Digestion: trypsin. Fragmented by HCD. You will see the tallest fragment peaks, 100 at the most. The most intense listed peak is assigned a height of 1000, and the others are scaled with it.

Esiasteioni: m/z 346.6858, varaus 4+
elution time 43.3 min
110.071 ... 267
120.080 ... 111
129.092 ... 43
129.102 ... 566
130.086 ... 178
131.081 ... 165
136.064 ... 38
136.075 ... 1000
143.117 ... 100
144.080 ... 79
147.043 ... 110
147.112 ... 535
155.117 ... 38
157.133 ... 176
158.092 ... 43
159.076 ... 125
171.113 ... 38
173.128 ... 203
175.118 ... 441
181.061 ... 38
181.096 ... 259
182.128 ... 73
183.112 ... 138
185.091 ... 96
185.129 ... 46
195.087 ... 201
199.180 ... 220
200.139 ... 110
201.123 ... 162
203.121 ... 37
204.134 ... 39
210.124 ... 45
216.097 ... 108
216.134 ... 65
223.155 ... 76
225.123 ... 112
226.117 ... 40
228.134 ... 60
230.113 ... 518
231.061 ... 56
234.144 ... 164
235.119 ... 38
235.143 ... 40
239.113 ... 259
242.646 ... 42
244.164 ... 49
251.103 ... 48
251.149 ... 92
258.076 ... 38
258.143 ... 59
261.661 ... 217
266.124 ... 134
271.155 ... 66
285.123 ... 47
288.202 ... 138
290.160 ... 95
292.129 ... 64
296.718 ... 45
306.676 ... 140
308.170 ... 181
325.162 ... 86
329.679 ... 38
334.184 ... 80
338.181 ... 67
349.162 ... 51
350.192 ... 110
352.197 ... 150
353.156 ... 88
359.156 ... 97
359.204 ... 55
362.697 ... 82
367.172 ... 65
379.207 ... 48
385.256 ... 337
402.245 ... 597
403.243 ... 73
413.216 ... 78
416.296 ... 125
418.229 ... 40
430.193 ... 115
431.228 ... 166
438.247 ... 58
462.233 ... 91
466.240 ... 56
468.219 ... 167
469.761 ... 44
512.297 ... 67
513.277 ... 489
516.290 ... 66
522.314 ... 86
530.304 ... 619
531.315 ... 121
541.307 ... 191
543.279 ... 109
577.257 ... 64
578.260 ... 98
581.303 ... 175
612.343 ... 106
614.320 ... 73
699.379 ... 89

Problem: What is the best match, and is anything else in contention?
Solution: {"ALKN(+0.98)DAASAGHISK": 0.95}

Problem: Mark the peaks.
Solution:
m/z 129.102: y1-18
m/z 147.112: y1
m/z 110.071: immonium H
m/z 541.307: y5
m/z 130.086: y1-17
m/z 157.133: a2
m/z 234.144: y2
m/z 306.676: y6^2
m/z 350.192: y7^2
m/z 543.279: b5
m/z 612.343: y6
m/z 699.379: y7
m/z 413.216: b13^3
m/z 614.320: b6
m/z 271.155: y5^2
m/z 216.134: y2-18
m/z 185.129: b2
m/z 242.646: y4^2

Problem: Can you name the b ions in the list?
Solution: b2, b5, b6 and b13.

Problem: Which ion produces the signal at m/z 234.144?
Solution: The peak at m/z 234.144 is assigned to y2, which represents the last 2 residues (SK), charge 1+.

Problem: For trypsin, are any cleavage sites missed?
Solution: 1, namely after K3.